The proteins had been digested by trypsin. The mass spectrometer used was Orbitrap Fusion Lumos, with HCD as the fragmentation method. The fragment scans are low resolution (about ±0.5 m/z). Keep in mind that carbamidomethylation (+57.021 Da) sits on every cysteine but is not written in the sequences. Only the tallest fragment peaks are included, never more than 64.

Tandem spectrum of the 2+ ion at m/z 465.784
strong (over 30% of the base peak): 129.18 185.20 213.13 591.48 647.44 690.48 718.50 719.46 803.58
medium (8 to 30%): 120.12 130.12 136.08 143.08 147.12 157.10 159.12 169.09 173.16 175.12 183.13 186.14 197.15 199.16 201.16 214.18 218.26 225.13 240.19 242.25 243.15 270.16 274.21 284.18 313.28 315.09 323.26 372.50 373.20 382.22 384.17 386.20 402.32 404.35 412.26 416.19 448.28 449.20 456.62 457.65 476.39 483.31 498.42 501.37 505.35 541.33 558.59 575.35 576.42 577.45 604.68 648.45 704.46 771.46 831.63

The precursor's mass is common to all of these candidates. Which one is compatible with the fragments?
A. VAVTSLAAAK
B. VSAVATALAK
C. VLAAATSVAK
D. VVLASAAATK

Candidate C: VLAAATSVAK. Series b and y, matched ions: 5 for A, 6 for B, 11 for C and 6 for D.

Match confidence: 99%
Assigned peaks: y1 +K (147.12), y2 +A (218.26), y4 +SV (404.35), y5 +T (505.35), y6 +A (576.42), y7 +A (647.44), y8 +A (718.50), y9 +L (831.63), b2 +VL (213.13), b3 +A (284.18), y1-H2O (129.18), y2-NH3 (201.16), a2 (185.20), y7 isotope (648.45), y8 isotope (719.46)